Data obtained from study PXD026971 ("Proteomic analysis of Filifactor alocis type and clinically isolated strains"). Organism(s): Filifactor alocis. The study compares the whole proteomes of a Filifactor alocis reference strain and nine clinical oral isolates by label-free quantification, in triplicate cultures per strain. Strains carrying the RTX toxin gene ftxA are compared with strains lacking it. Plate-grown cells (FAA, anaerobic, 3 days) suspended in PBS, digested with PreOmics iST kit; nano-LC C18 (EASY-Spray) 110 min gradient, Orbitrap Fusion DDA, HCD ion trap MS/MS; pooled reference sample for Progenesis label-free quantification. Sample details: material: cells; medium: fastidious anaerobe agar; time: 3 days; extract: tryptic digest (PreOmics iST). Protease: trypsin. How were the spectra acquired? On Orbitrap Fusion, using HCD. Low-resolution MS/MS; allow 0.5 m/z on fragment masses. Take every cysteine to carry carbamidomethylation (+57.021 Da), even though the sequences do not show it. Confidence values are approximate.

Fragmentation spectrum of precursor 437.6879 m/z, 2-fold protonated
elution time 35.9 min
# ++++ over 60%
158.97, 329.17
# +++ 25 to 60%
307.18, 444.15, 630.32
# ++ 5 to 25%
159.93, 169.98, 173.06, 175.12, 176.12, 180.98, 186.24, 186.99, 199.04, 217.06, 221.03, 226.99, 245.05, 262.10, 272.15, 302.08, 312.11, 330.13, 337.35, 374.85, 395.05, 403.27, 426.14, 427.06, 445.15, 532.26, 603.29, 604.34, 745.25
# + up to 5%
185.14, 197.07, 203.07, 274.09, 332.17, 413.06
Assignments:
W immonium: 158.97
y_1: 175.12
a_2: 217.06
b_2-H2O: 226.99
b_2: 245.05
y_2: 272.15
y_3-NH3: 312.11
y_3: 329.17
a_3: 403.27
b_3-H2O: 413.06
y_4-H2O: 426.14
y_4: 444.15
y_4 isotope: 445.15
b_5: 603.29
y_5: 630.32
y_6: 745.25
Peptide call: EDWDGPR (near certain, 99%)
Mods: none
Elemental formula: C37H51N11O14
Calculated monoisotopic mass: 873.3617 Da
Precursor error: -0.5 ppm